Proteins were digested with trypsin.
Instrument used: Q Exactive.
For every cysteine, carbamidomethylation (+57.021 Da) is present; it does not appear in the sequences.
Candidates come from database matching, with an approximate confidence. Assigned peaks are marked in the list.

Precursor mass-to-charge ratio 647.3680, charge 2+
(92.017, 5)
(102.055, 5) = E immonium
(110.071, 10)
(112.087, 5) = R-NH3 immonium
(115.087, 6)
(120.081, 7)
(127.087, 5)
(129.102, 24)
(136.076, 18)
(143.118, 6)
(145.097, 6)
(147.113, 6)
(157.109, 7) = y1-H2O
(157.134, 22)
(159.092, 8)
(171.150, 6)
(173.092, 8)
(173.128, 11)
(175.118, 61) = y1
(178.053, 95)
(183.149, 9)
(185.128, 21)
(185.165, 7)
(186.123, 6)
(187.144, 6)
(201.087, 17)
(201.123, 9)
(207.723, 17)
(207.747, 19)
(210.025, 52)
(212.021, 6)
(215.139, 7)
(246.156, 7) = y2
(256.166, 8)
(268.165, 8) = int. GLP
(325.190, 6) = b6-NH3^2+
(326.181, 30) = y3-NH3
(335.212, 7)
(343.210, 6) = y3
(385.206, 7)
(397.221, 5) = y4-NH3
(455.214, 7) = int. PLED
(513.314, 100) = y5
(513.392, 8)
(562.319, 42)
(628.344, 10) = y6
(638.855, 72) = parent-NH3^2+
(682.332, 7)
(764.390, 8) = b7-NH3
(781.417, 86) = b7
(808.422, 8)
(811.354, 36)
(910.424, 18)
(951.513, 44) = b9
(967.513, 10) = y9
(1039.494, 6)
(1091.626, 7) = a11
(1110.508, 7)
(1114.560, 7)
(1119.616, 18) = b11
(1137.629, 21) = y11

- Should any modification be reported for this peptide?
  No, none.

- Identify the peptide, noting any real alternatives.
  {"RGLPLEDVAPAR": "99%"}

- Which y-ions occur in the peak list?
  y1, y2, y3, y5, y6, y9 and y11.

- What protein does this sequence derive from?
  Small ribosomal subunit protein uS5 (rpsE, A0A9R0NRB9), residues 194 to 205.

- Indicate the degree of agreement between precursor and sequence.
  That is an error of +1.1 ppm, since the calculated m/z is 647.3673.